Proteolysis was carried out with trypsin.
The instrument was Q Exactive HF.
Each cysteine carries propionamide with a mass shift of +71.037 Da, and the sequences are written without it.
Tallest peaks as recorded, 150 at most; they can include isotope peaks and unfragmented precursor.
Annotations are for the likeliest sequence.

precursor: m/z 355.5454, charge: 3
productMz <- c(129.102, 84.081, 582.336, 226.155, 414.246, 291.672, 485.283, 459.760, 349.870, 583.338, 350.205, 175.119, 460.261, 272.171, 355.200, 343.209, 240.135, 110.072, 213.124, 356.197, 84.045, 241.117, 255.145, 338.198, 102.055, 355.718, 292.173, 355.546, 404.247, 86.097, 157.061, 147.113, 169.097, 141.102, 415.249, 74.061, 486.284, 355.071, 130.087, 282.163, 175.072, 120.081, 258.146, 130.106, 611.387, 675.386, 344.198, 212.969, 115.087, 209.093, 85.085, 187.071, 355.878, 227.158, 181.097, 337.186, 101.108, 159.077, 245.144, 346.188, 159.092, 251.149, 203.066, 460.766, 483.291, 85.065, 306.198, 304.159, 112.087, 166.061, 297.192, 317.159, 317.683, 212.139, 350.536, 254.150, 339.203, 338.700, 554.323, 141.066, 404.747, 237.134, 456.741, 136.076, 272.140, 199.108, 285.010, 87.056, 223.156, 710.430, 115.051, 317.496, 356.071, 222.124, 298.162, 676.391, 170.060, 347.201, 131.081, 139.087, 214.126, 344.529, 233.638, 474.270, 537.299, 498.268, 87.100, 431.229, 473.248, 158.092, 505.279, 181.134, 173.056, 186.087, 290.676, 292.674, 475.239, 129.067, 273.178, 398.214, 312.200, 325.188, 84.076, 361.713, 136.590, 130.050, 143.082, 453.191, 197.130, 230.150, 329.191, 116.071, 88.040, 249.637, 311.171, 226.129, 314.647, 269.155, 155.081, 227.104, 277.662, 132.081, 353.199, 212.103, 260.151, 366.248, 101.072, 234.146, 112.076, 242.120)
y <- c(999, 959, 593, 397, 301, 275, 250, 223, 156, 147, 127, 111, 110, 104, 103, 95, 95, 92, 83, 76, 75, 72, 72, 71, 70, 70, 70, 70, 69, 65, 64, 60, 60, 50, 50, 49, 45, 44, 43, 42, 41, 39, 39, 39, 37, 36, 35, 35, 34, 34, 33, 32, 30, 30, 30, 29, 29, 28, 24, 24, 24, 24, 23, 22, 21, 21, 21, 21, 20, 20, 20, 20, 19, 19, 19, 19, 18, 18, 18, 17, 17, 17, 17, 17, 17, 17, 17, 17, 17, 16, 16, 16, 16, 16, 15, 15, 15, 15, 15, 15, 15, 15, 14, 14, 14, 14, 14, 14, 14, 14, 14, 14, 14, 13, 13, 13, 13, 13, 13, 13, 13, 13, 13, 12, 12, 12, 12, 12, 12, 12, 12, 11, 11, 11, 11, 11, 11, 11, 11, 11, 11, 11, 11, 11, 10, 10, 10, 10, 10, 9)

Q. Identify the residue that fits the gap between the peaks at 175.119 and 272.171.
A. The residue mass of proline (P) is 97.053, which matches the gap of 97.052.

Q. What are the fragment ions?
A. 175.119 is y1, 272.171 is y2, 136.590 is y2++, 343.209 is y3, 414.246 is y4, 485.283 is y5, 582.336 is y6, 291.672 is y6++, 710.430 is y7, 404.247 is y8++, 258.146 is b2, 483.291 is b4, 290.676 is b5++, 361.713 is b7++, 158.092 is y1-NH3, 255.145 is y2-NH3, 459.760 is y9-H2O++, 240.135 is b2-H2O, 241.117 is b2-NH3, 337.186 is b3-H2O, 169.097 is b3-H2O++, 233.638 is b4-NH3++, 282.163 is b5-NH3++, 317.683 is b6-NH3++, 353.199 is b7-NH3++, 101.108 is a1, 230.150 is a2, 349.870 is precursor-NH3+++, 355.546 is precursor+++, 297.192 is int(KPA), 311.171 is int(PAAA), 355.200 is int(EPK), 84.045 is imm. E-H2O, 84.081 is imm. K-NH3, 102.055 is imm. E, 112.087 is imm. R-NH3, 85.085 is imm. K-NH3 M+1, 242.120 is b2-NH3 M+1, 273.178 is y2 M+1, 292.173 is y6++ M+1, 292.674 is y6++ M+2, 350.205 is precursor-NH3+++ M+1, 350.536 is precursor-NH3+++ M+2, 355.878 is precursor+++ M+1, 404.747 is y8++ M+1, 415.249 is y4 M+1, 460.261 is y9-H2O++ M+1, 460.766 is y9-H2O++ M+2, 486.284 is y5 M+1, 583.338 is y6 M+1

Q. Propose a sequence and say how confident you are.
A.
1. KEPKPAAAPR	99%

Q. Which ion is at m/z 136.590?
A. m/z 136.590: y2++, the last 2 residues (PR), charge 2+.

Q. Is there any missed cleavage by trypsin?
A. The number of missed sites is 1: after K1.